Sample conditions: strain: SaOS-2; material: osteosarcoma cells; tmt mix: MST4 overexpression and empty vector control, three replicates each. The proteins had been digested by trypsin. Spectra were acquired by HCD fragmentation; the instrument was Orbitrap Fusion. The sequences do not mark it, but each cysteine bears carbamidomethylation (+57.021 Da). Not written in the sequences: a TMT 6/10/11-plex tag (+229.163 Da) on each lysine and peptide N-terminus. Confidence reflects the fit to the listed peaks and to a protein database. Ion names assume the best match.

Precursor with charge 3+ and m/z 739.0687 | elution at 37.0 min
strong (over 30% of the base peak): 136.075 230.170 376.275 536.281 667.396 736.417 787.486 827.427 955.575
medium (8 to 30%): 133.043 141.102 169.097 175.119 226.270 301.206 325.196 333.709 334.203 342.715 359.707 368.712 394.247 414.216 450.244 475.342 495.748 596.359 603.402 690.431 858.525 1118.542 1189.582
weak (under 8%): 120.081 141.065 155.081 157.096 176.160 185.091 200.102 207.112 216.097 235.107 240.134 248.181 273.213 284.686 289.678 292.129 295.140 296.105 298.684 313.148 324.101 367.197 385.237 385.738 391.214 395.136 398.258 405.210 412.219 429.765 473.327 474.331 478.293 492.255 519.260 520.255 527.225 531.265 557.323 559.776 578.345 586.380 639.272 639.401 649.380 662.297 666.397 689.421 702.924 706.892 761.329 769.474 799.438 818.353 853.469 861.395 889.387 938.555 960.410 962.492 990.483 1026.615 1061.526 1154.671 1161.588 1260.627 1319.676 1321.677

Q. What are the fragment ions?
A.
133.04,immonium C(cam)
136.08,immonium Y
141.10,internal-AP-CO
157.10,internal-PS-CO
169.10,internal-AP
185.09,internal-PS
200.10,internal-AGA
207.11,internal-YA-CO
216.10,internal-SQ
230.17,cleaved tag
235.11,internal-YA
240.13,internal-AAP
273.21,a1
292.13,internal-YAG
295.14,internal-PSQ-H2O
296.11,internal-CY-CO
301.21,b1
313.15,internal-PSQ
324.10,internal-CY
367.20,internal-PPTA
376.28,y1
385.24,y5-H2O 2+
385.74,y5-NH3 2+
394.25,y5 2+
395.14,internal-ACY
398.26,b2
412.22,internal-PSQV
429.77,y6 2+
475.34,y2
478.29,y7 2+
527.23,internal-PPTAC
578.35,b4-H2O
586.38,y3-NH3
596.36,b4
603.40,y3
639.40,a5
649.38,b5-H2O
667.40,b5
690.43,y4
769.47,y5-H2O
787.49,y5
827.43,b6
858.53,y6
938.56,y7-NH3
955.58,y7
962.49,a7
990.48,b7
1026.62,y8
1061.53,b8
1118.54,b9
1154.67,y10
1161.59,a10
1189.58,b10
1260.63,b11

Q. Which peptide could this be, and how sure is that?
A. APPTACYAGAAPAPSQVK [confident]

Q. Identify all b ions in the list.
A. b1, b2, b4, b5, b6, b7, b8, b9, b10 and b11.

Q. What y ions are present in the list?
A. y1, y2, y3, y4, y5, y6, y7, y8 and y10.